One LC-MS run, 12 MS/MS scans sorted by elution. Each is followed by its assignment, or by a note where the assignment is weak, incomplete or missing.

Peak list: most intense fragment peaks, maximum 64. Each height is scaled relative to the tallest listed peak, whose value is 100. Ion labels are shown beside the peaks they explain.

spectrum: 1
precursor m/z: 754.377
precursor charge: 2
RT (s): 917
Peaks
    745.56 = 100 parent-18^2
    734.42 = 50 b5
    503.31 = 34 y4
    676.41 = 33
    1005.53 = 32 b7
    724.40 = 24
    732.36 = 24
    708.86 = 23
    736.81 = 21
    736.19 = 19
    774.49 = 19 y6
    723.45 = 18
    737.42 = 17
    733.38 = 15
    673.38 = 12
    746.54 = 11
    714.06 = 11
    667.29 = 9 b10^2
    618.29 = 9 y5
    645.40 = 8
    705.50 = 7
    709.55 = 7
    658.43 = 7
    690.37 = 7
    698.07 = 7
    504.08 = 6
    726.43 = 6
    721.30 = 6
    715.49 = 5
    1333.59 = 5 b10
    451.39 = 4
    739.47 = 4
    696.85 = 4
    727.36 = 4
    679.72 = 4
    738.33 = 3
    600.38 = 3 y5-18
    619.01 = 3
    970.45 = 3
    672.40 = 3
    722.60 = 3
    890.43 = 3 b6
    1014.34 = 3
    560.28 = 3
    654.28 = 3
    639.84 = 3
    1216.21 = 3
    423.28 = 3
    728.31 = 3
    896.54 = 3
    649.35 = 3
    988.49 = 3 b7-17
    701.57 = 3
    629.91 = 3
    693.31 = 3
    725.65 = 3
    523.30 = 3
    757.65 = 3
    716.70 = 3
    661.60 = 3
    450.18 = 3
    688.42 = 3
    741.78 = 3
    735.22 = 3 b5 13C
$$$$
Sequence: (tmt)-GTC(cam)ADRDNLTR
Confidence: high
Protein's organism: Homo sapiens; Measured neutral mass: 1506.739 Da

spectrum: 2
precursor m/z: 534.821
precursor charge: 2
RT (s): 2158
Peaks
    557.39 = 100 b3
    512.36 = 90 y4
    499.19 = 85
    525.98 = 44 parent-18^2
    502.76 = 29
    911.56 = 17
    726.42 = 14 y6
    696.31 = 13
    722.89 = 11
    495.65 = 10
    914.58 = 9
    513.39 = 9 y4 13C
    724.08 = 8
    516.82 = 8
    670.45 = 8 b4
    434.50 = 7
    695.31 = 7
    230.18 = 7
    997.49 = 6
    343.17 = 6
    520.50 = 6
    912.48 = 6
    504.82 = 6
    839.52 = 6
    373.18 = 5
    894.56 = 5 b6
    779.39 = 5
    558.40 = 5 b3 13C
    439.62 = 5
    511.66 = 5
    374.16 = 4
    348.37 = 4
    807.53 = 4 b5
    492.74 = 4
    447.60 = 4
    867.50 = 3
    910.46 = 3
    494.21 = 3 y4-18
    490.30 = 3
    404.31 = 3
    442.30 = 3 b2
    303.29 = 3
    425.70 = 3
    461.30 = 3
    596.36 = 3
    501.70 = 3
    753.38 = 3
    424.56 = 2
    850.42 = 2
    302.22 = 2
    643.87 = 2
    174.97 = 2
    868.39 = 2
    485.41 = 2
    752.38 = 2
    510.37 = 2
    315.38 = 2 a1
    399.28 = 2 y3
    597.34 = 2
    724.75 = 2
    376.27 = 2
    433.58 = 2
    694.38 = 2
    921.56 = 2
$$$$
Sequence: (tmt)-IVDLHSR
Confidence: high
Protein's organism: Homo sapiens; Measured neutral mass: 1067.627 Da

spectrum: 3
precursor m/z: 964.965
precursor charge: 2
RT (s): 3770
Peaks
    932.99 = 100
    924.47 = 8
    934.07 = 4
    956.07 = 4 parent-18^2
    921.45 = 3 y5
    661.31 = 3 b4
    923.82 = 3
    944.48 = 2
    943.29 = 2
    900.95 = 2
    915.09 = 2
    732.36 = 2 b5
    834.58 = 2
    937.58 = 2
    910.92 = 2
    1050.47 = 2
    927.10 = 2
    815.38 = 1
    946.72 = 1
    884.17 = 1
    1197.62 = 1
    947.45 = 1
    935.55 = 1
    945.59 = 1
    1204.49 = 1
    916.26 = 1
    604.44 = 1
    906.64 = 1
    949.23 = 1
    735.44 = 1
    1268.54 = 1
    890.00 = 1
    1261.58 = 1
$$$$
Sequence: (tmt)-STNEAM(ox)EWMNNK(tmt)
Confidence: fairly high
Protein's organism: Homo sapiens; Measured neutral mass: 1927.915 Da

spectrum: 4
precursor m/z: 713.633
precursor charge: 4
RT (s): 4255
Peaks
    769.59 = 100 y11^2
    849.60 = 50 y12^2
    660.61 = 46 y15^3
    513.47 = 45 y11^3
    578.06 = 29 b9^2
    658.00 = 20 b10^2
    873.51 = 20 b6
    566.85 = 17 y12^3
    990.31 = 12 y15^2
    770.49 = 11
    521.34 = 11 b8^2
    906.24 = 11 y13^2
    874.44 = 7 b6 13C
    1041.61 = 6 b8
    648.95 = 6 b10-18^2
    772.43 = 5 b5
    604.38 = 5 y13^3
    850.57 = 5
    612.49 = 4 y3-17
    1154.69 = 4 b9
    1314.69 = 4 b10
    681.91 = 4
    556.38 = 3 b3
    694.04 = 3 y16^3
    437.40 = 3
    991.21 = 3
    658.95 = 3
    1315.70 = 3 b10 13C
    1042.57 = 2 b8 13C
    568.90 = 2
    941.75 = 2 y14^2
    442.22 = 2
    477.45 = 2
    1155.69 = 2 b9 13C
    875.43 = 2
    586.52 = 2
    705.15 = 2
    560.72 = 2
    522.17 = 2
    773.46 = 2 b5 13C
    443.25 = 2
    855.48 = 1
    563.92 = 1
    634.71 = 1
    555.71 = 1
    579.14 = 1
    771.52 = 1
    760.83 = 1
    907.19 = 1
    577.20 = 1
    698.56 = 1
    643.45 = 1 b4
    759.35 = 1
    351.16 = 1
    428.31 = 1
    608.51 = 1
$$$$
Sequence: (tmt)-NVLSETPAIC(cam)PPQNTENQRPK(tmt)
Confidence: high
Protein's organism: Homo sapiens; Measured neutral mass: 2850.503 Da

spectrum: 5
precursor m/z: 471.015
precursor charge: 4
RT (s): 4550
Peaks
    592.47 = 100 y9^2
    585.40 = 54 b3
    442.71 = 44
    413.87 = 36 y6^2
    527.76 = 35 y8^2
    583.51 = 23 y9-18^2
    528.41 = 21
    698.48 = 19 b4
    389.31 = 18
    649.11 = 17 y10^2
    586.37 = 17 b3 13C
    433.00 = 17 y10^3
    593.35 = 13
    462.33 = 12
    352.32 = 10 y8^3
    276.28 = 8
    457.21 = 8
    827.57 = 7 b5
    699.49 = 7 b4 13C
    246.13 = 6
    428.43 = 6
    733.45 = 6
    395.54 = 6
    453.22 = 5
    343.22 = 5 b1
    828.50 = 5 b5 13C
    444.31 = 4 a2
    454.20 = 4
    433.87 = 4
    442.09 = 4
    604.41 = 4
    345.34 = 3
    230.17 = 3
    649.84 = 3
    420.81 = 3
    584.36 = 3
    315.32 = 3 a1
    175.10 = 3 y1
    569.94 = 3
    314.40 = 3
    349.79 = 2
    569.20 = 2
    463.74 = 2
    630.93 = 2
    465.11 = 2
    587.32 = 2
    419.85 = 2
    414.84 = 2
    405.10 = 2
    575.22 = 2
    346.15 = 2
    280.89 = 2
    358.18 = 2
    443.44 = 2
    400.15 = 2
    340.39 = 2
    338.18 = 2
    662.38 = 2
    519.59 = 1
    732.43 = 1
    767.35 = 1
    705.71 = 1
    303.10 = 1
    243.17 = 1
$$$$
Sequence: (tmt)-LELLELDHEQTRR
Confidence: high
Protein's organism: Homo sapiens; Measured neutral mass: 1880.031 Da

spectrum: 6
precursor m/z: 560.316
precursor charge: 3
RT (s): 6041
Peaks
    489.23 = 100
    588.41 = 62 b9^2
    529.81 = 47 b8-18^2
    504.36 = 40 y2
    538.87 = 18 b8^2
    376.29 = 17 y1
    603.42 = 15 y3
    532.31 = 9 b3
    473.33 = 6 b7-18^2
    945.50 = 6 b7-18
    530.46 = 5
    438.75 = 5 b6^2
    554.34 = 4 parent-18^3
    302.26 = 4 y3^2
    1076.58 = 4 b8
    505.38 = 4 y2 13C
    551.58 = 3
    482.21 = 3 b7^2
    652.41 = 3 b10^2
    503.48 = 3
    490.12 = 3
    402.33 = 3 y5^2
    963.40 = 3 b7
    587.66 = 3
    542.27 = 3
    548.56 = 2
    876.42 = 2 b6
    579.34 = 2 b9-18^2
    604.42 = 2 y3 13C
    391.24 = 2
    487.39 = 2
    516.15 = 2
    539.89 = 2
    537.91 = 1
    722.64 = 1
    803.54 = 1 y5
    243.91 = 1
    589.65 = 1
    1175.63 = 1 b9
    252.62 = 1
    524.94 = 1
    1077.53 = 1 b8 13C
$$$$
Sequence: (tmt)-NMGSWASLVQK(tmt)
Confidence: high
Protein's organism: Homo sapiens; Measured neutral mass: 1677.926 Da

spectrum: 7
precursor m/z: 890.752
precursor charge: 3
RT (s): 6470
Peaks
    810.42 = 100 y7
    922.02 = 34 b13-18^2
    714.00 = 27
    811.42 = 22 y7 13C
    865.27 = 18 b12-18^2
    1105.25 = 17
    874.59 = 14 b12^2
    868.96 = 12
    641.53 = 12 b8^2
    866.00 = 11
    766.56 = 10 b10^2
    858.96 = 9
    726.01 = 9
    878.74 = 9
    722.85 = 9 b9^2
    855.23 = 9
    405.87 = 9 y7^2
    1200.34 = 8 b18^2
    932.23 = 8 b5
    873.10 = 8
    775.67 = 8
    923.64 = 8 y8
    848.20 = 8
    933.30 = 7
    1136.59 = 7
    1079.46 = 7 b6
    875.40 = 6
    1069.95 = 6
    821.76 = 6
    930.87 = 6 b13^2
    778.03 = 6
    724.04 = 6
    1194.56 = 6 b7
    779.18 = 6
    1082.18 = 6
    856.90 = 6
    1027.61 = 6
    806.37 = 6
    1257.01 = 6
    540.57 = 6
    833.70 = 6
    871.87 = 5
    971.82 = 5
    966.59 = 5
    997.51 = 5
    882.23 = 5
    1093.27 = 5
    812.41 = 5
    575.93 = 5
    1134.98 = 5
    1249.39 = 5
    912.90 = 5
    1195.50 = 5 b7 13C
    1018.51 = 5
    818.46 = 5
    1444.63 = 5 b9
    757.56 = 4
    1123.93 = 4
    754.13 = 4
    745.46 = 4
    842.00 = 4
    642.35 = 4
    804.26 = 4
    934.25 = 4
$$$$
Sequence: (tmt)-WDC(cam)QLFDSYSESLPANQQPR
Confidence: fairly high
Protein's organism: Homo sapiens; Measured neutral mass: 2669.234 Da

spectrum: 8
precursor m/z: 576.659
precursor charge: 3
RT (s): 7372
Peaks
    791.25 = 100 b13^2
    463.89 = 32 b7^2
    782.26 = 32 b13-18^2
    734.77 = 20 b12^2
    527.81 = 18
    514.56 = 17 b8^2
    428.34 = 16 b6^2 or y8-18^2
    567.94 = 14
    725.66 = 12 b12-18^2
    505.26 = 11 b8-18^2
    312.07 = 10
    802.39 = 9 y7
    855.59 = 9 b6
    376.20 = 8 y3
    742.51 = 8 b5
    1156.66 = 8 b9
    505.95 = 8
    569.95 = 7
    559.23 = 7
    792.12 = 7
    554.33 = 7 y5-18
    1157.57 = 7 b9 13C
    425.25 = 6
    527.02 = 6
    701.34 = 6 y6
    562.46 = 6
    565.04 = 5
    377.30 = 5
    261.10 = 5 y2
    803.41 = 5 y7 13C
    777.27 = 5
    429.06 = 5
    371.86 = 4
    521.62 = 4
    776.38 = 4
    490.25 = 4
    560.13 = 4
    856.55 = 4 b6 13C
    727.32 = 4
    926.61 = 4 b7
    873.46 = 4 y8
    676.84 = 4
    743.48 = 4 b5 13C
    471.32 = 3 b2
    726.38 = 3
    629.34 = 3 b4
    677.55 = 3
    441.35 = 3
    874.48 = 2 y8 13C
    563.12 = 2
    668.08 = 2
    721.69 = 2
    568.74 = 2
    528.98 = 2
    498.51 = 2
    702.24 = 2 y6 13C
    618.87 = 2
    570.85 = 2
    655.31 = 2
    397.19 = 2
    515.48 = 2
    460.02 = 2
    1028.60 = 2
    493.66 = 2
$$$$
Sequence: (tmt)-QLSALIATEPVDIE
Confidence: fairly high
Protein's organism: Homo sapiens; Measured neutral mass: 1726.955 Da

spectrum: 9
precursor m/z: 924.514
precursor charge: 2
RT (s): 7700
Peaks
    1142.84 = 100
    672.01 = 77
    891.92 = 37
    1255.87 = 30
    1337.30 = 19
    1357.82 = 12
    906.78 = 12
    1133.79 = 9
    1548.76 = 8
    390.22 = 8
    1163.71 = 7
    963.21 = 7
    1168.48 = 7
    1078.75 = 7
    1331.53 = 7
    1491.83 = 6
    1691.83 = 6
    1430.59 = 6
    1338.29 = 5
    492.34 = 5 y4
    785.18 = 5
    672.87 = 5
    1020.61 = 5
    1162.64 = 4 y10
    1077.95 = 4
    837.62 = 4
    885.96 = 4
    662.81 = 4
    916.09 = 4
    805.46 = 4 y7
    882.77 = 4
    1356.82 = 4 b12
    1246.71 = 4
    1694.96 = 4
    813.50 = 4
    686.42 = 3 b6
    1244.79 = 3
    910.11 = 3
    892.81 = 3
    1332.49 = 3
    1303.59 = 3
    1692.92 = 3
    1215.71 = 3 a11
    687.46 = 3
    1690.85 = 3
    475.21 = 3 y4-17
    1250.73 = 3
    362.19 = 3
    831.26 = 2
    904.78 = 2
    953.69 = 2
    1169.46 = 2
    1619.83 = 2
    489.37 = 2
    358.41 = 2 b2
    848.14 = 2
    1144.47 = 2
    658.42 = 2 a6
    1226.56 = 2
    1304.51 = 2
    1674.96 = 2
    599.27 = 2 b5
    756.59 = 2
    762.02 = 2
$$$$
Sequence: (tmt)-AGPGSSPLFSLLPGYR
Confidence: fairly high
Protein's organism: Homo sapiens; Measured neutral mass: 1847.013 Da

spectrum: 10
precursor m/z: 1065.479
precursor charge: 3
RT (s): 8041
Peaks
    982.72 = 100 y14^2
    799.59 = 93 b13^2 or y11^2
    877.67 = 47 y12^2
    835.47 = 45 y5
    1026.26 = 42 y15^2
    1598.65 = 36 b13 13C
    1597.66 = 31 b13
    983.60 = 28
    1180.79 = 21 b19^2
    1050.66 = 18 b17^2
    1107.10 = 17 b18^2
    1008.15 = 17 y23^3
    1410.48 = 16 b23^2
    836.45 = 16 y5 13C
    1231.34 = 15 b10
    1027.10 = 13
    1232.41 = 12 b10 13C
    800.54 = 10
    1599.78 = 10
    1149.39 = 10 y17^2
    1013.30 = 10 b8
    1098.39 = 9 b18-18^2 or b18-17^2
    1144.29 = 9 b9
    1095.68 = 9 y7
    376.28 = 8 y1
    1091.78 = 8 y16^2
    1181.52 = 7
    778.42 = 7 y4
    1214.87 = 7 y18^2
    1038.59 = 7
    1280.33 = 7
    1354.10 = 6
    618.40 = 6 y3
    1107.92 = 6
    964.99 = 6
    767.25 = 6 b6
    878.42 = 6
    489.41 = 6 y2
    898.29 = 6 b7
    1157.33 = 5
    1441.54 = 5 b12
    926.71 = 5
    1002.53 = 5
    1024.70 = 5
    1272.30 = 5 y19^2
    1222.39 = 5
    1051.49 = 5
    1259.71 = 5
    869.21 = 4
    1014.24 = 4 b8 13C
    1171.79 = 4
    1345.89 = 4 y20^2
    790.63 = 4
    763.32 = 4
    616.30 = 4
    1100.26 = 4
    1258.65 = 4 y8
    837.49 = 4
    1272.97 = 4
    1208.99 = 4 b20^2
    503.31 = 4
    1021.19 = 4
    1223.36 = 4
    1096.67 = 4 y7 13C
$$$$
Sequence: (ac)-MEDSM(ox)DMDMSPLRPQNYLFGC(cam)ELK(tmt)
Confidence: low
Alternative assignments: (ac)-M(ox)EDSMDMDMSPLRPQNYLFGC(cam)ELK(tmt) - very low; (ac)-MEDSMDM(ox)DMSPLRPQNYLFGC(cam)ELK(tmt) - very low
Protein's organism: Homo sapiens; Measured neutral mass: 3193.415 Da

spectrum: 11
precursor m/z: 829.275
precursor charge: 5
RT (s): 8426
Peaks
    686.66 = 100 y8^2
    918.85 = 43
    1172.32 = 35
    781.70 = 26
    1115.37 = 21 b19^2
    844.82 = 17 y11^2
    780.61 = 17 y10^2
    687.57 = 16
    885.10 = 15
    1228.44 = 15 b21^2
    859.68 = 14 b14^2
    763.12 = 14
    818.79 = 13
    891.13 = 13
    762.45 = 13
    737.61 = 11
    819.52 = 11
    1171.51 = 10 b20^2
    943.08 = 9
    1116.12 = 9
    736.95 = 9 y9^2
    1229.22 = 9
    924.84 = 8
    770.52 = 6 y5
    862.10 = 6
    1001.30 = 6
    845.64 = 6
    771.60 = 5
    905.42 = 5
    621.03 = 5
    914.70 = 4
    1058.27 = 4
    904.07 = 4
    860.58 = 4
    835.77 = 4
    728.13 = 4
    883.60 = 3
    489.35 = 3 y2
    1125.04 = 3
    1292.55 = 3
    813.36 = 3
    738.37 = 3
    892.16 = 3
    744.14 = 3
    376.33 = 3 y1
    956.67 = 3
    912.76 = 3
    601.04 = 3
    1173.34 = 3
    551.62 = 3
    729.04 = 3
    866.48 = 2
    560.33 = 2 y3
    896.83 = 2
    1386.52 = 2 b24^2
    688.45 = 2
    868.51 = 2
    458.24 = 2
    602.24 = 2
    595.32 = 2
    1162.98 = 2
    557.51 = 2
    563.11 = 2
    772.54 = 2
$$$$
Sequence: (tmt)-IVVAGNNEDVSFSRPADLDLIQSTPFK(tmt)PLALK(tmt)
Confidence: fairly high
Protein's organism: Homo sapiens; Measured neutral mass: 4141.339 Da

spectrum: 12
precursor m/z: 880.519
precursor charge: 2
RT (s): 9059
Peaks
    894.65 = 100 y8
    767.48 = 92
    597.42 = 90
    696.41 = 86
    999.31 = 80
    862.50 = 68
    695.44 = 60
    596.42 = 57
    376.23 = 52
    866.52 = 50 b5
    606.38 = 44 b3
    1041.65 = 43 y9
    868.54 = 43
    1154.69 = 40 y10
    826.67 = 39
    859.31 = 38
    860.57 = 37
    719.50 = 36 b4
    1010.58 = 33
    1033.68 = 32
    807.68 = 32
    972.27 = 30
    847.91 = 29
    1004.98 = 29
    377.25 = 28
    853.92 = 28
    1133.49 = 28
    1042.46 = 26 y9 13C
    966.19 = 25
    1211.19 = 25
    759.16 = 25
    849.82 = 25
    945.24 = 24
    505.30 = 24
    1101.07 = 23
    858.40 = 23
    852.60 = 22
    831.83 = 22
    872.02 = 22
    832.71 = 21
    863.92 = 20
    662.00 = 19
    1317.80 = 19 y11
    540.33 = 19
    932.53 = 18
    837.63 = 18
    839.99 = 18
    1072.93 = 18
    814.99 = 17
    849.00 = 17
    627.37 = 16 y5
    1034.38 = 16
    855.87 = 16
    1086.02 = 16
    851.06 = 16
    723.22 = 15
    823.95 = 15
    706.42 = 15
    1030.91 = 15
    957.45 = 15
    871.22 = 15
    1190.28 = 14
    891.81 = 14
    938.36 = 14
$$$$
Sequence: (tmt)-NVYLFPGIPELLR
Confidence: fairly high
Protein's organism: Homo sapiens; Measured neutral mass: 1759.023 Da

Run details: Source species: Homo sapiens. Sample details: fraction: 5. Digestion: trypsin. MS instrument: Orbitrap Fusion Lumos | fragmentation: CID. Fragment tolerance: 0.5 m/z.